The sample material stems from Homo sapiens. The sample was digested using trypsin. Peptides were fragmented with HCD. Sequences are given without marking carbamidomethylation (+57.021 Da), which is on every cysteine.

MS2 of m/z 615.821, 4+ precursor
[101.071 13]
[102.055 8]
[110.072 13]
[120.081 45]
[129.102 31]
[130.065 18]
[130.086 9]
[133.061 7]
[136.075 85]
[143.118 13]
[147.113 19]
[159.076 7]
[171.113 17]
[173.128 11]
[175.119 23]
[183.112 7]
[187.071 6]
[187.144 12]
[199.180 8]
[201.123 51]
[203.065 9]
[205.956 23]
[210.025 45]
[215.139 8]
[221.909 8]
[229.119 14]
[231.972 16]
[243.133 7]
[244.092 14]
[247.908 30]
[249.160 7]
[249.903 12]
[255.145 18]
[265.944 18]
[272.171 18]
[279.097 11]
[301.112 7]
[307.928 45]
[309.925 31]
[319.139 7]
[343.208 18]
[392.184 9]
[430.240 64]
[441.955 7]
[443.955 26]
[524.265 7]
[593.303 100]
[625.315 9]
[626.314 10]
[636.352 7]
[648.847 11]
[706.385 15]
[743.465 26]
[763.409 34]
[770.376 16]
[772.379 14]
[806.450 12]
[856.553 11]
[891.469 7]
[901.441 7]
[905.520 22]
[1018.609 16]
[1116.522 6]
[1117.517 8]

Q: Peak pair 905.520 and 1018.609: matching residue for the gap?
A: It works out to 113.089, which fits leucine or isoleucine (L/I) (residue mass 113.084).

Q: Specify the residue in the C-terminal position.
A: The residue is arginine (R).

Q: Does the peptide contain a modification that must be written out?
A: The answer is no.

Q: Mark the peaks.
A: [(101.071, "Q immonium"), (110.072, "H immonium"), (136.075, "Y immonium"), (143.118, "a2"), (171.113, "b2"), (175.119, "y1"), (255.145, "y2-NH3"), (272.171, "y2"), (301.112, "int(DQG)"), (343.208, "y3"), (392.184, "int(IYD)"), (430.240, "y4"), (593.303, "y5"), (648.847, "b13++"), (706.385, "y6"), (763.409, "y7"), (806.450, "b9"), (891.469, "y8"), (905.520, "b10"), (1018.609, "b11")]

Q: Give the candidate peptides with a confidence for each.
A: LGVGAATHVVIYDASDQGLYSAPR, near certain, 99%

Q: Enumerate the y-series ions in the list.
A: y1, y2, y3, y4, y5, y6, y7 and y8.

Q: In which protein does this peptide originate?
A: 3-mercaptopyruvate sulfurtransferase (MPST, P25325), residues 89 to 112.

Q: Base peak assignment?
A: Ion: y5. m/z: 593.303. Corresponds to the last 5 residues (YSAPR), charge 1+.